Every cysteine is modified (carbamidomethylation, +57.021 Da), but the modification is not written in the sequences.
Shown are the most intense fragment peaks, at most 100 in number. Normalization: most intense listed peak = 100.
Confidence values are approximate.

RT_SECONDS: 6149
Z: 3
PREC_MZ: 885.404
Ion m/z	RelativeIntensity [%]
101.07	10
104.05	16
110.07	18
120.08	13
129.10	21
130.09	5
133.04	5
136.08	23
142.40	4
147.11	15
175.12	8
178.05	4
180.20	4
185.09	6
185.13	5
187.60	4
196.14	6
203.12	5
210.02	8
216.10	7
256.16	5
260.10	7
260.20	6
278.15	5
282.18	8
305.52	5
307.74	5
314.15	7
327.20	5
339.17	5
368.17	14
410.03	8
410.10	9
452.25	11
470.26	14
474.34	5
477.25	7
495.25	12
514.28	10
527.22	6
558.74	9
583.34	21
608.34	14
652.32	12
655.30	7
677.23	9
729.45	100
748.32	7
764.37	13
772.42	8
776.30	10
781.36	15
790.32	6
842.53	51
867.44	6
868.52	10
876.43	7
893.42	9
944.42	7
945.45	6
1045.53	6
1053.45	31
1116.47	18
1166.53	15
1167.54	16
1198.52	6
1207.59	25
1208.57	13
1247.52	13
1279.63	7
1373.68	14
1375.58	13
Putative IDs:
1. MVHNGIEYGDMQLICESYHVMK (99%)
Mods: only the fixed ones; Monoisotopic mass: 2653.1797 Da; Share of listed intensity explained: 39%; Bond coverage: 14 of 21; From protein: 6-phosphogluconate dehydrogenase, decarboxylating (DPMN_119591, A0A9D4GMA0); Residues: 186-207; Order taken from the database: M1-H3, N4-I6, G9-D10, S17-Y18, H19-V20
Peak annotations:
101.07 Imm-Q
104.05 Imm-M
110.07 Imm-H
129.10 y1-H2O
130.09 y1-NH3
133.04 Imm-C(cam)
136.08 Imm-Y
147.11 y1
203.12 a2
278.15 y2
368.17 b3
514.28 y4
527.22 y8++
558.74 b10++
652.32 b6
764.37 y6
781.36 b7
893.42 y7
944.42 b8
1053.45 y8
1116.47 b10
1166.53 y9
1167.54 y9 isotope
1247.52 b11
1279.63 y10
1375.58 b12

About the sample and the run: The biological source of the sample is Dreissena rostriformis bugensis. Recorded for this sample: material: digestive gland. Protein cleavage by trypsin. The data come from Q Exactive HF-X.